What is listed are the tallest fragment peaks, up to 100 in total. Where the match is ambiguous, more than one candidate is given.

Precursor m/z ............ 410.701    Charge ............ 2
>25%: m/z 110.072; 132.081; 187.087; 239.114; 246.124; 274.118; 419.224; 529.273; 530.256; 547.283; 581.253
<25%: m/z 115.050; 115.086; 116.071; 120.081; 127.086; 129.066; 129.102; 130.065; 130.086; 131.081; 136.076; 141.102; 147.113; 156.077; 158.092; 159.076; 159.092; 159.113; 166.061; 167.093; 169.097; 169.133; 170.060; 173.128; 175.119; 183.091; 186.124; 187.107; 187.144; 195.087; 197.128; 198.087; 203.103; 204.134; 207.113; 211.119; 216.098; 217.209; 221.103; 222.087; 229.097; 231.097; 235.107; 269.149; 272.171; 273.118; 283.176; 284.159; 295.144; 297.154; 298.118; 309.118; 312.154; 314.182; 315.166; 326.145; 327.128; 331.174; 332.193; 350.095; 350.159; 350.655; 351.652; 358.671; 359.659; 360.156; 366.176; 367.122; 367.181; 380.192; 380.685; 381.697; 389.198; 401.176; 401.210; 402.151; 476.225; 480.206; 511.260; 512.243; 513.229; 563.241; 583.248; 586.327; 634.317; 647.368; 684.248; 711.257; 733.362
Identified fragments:
y1-H2O: 129.102
y1-NH3: 130.086
y1: 147.113
imm(W): 159.092
y2-H2O: 186.124
y2-NH3: 187.107
internal QS-H2O: 198.087
y2: 204.134
internal QS: 216.098
a2: 246.124
internal SQG: 273.118
b2: 274.118
y3-H2O: 314.182
y3-NH3: 315.166
y3: 332.193
y6-NH3++: 358.671
y6++: 367.181
internal QSQG: 401.176
y4-H2O: 401.210
y4: 419.224
y5-H2O: 529.273
y5-NH3: 530.256
y5: 547.283
y6: 733.362
Candidate: SWQSQGK
Conf.: confident, 99%
Also possible: -
Modifications: none
Elemental formula: C35H53N11O12
Theoretical neutral mass: 819.3875 Da
Backbone bonds with an ion: 6 of 6
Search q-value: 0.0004

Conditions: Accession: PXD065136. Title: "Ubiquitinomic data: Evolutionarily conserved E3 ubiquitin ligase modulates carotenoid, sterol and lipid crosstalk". Sample organism: Phaffia rhodozyma. The study asks how the E3 ubiquitin ligase PTR1 regulates carotenoid, sterol and lipid metabolism in the astaxanthin-producing yeast Xanthophyllomyces dendrorhous. Ubiquitinated peptides from wild-type strain CBS 6938 cells were compared with those from a PTR1-disrupted mutant. Conditions of this sample: strain: CBS 6938; material: cells; time: 12 h culture; extract: K-ε-GG ubiquitin remnant peptide enrichment. Protein cleavage by trypsin. Data were collected with HCD fragmentation on Q Exactive HF-X.